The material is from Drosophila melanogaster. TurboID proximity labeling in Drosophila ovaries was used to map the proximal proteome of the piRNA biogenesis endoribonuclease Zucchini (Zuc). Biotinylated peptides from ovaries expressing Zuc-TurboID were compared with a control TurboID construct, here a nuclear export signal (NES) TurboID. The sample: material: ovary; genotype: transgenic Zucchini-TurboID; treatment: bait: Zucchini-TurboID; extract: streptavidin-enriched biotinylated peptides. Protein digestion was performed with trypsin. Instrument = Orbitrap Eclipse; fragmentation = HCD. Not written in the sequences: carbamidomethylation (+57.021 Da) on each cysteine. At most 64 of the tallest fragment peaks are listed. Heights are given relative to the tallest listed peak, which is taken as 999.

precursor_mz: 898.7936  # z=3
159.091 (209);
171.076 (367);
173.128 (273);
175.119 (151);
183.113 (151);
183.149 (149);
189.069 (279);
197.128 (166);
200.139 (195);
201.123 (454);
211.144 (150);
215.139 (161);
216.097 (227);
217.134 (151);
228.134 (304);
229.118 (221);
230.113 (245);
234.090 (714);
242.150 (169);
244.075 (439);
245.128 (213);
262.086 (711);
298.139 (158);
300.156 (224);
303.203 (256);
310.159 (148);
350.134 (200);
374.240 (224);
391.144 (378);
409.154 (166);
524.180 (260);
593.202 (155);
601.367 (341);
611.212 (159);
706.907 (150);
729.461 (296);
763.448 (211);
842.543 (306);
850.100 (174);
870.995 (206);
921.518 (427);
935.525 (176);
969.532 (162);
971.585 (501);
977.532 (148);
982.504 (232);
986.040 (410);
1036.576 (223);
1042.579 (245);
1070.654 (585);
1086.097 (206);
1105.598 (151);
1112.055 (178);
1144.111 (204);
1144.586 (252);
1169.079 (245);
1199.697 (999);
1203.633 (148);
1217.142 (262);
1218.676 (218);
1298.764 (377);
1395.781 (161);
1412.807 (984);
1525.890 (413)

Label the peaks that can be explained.
303.20 -> y(3)+ | 374.24 -> y(4)+ | 601.37 -> y(6)+ | 729.46 -> y(7)+ | 842.54 -> y(8)+ | 971.59 -> y(9)+ | 1070.65 -> y(10)+ | 1199.70 -> y(11)+ | 1298.76 -> y(12)+ | 1412.81 -> y(13)+ | 706.91 -> y(13)++ | 1525.89 -> y(14)+ | 763.45 -> y(14)++ | 871.00 -> y(16)++ | 921.52 -> y(17)++ | 986.04 -> y(18)++ | 1042.58 -> y(19)++ | 1086.10 -> y(20)++ | 1217.14 -> y(22)++ | 262.09 -> b(2)+ | 409.15 -> b(3)+ | 524.18 -> b(4)+ | 611.21 -> b(5)+ | 1395.78 -> y(13)-NH3+ | 977.53 -> y(18)-NH3++ | 244.08 -> b(2)-H2O+ | 391.14 -> b(3)-H2O+ | 593.20 -> b(5)-H2O+ | 234.09 -> a(2)+ | 173.13 -> SL-CO internal | 183.11 -> SL-H2O internal | 200.14 -> IN-CO internal | 201.12 -> SL internal | 216.10 -> SQ internal | 228.13 -> IN internal | 229.12 -> VE internal | 242.15 -> QI internal | 350.13 -> FDS internal

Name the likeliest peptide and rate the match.
#1 CTFDSLETSQINVEVELKNLAGVK: 0.99
Probably co-isolated: LESISRSPVFSLTNQTFQGLTTIR/3 at m/z 899.15, with 175.12 -> y(1)+ | 935.53 -> y(8)+ | 969.53 -> b(9)+ | 1036.58 -> y(9)+ | 1203.63 -> b(11)+